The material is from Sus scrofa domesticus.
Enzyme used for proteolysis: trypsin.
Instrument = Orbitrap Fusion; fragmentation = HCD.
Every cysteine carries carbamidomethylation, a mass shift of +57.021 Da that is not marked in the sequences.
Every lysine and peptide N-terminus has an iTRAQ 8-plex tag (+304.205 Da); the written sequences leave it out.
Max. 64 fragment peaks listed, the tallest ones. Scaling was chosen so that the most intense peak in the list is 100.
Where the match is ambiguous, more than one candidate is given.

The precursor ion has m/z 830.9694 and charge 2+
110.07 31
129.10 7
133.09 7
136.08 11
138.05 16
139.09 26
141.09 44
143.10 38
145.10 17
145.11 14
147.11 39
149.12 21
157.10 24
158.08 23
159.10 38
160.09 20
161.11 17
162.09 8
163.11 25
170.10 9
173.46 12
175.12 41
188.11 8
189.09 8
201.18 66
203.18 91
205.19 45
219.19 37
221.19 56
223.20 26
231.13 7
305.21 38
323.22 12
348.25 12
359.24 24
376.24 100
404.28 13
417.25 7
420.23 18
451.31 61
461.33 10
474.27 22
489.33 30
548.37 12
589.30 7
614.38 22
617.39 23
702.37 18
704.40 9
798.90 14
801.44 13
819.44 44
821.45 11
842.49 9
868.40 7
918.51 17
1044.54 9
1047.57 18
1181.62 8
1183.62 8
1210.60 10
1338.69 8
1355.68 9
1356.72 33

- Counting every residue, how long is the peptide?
  Number of residues: 9.

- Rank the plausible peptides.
  ALQSDVEYK - confident

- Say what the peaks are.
  451.31 [y1] | 614.38 [y2] | 842.49 [y4] | 1044.54 [y6] | 376.24 [b1] | 489.33 [b2] | 617.39 [b3] | 819.44 [b5] | 918.51 [b6] | 1047.57 [b7] | 1210.60 [b8] | 801.44 [b5-H2O] | 348.25 [a1] | 461.33 [a2] | 136.08 [imm(Y)] | 305.21 [cleaved tag]

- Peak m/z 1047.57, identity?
  Peak m/z 1047.57 -> b7: the first 7 residues (ALQSDVE), charge 1+.

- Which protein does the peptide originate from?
  Nebulin isoform 3 (A0A481BBQ7), residues 912 to 920; number of other genes with the same peptide: 21.

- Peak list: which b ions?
  b1, b2, b3, b5, b6, b7 and b8.